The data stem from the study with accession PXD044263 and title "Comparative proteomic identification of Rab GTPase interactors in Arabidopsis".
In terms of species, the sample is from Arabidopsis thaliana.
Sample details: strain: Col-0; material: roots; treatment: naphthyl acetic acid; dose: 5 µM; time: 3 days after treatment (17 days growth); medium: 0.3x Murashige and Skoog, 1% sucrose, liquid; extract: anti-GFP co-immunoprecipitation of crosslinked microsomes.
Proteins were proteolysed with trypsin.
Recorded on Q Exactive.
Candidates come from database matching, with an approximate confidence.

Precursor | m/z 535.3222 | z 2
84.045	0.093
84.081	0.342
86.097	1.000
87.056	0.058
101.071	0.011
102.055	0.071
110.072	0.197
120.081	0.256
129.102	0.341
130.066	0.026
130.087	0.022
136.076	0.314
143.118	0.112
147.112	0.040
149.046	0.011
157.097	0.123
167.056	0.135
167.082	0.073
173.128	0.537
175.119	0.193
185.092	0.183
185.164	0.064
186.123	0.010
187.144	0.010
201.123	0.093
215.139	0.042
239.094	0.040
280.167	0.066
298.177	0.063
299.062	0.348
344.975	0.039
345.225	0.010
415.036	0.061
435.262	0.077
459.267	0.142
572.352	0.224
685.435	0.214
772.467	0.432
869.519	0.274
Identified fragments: 175.119 y1; 345.225 y3; 459.267 y4; 572.352 y5; 685.435 y6; 772.467 y7; 869.519 y8; 435.262 y8++; 201.123 b2; 298.177 b3; 280.167 b3-H2O; 173.128 a2; 157.097 int. PS-CO; 167.082 int. PS-H2O; 185.092 int. PS; 86.097 imm(L/I); 87.056 imm(N)
Likeliest peptide: SLPSLLNAVR
How sure: 99%
Elemental formula: C47H84N14O14 | Share of listed intensity explained: 59% | Cleavages seen: 7 of 9 | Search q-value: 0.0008 | Stretches of unproven order: S1-L2, A8-V9